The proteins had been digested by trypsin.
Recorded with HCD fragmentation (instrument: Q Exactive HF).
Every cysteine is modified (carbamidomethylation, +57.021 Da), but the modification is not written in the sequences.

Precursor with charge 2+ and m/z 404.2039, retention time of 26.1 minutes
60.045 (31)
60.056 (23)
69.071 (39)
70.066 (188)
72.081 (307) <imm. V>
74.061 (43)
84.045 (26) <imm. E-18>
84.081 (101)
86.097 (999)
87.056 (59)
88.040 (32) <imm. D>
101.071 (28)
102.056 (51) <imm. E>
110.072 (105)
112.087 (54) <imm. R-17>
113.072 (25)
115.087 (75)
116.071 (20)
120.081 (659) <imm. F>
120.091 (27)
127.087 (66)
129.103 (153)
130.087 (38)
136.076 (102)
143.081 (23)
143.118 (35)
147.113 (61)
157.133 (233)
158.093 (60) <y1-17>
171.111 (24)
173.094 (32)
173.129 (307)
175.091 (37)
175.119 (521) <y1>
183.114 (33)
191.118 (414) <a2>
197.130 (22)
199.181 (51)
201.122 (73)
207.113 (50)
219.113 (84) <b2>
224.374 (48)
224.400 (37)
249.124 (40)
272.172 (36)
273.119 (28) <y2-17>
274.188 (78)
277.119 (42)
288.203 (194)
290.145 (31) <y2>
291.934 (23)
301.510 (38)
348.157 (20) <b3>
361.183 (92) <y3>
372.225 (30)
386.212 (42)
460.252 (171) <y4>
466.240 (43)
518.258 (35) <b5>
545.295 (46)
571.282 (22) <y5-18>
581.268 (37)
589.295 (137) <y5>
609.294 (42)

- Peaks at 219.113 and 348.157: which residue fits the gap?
  Difference 129.044, in line with glutamate (E) (residue mass 129.043).

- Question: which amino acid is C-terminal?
  R, arginine.

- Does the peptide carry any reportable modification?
  No, none.

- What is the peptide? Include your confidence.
  AFEVADR
Match confidence: 0.98